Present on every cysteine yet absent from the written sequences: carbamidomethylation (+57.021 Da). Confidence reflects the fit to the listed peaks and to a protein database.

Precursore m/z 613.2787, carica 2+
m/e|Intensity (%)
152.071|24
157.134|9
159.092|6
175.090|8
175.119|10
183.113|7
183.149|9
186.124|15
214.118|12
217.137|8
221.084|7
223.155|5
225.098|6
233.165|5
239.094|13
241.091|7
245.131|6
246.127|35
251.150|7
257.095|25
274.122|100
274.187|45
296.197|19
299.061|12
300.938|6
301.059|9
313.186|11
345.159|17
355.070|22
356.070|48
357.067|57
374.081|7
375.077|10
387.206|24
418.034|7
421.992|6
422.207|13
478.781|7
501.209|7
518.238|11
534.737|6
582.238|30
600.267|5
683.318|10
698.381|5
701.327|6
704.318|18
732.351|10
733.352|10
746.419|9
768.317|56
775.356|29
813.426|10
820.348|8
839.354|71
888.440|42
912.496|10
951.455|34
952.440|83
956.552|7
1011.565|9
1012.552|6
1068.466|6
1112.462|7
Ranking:
1. LCLAWCM[Oxidation]QK - 99%
Mods: oxidation on M7; Elemental formula: C52H84N14O14S3; Share of listed intensity explained: 47%; Bonds covered: 6 of 8; Observed mass: 1224.543 Da
Peak annotations: 159.092: imm(W) | 246.127: a2 | 274.122: b2 | 345.159: int. CLA | 387.206: b3 | 422.207: y3 | 518.238: y4-CH4SO | 582.238: y4 | 704.318: y5-CH4SO | 768.317: y5 | 775.356: y6-CH4SO | 839.354: y6 | 888.440: y7-CH4SO | 952.440: y7 | 1112.462: y8

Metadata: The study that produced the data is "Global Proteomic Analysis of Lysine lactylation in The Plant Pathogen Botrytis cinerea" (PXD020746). Proteome-wide survey of lysine lactylation in the necrotrophic plant pathogen Botrytis cinerea. Mycelial proteins from a pooled set of cultures were digested, lactylated peptides were enriched with a pan anti-lactyllysine antibody and identified by LC-MS/MS; there is no comparison between conditions. Sample details: organism: Botrytis cinerea; strain: B05.10; material: mycelium; genotype: wild type; medium: YEPD; extract: anti-lactyllysine enriched tryptic peptides. Protease used: trypsin. Note that the data were acquired on Q Exactive HF with HCD fragmentation.